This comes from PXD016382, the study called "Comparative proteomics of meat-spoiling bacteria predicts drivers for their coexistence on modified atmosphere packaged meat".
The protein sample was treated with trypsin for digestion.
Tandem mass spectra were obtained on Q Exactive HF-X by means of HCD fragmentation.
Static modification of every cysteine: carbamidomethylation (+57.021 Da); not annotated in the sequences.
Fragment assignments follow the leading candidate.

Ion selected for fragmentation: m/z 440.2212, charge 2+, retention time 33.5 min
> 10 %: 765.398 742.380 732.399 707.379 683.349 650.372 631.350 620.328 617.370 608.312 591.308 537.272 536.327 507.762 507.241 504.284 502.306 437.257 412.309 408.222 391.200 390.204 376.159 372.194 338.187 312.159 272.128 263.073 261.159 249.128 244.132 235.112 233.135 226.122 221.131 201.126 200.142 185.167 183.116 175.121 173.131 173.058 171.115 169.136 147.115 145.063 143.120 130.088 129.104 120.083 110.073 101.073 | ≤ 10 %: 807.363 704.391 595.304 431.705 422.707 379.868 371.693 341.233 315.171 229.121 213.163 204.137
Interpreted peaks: y(1)+ at 147.115 | y(2)+ at 204.137 | y(3)+ at 261.159 | y(4)+ at 390.204 | y(5)+ at 537.272 | y(6)+ at 608.312 | y(7)+ at 707.379 | b(2)+ at 173.058 | b(3)+ at 272.128 | y(1)-H2O+ at 129.104 | y(1)-NH3+ at 130.088 | y(4)-H2O+ at 372.194 | a(2)+ at 145.063 | a(3)+ at 244.132 | p-NH3++ at 431.705 | imm F at 120.083
Peptide matches: {"DGVAFEGGK": "99%"}
Modified residues: none; Molecular formula: C38H58N10O14; Error: +16.4 ppm; Intensity explained: 32%; Cleavages seen: 7 of 8; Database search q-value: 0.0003; Taxon: Carnobacterium maltaromaticum; Neutral mass: 878.428 Da; Order not shown by the fragments: D1-G2
Further peaks fit a co-eluting peptide: LDNVVYR/2 at m/z 439.75, with y(1)+ at 175.121 | b(2)+ at 229.121 | y(2)+ at 338.187 | y(3)+ at 437.257 | y(4)+ at 536.327 | y(5)+ at 650.372 | y(6)+ at 765.398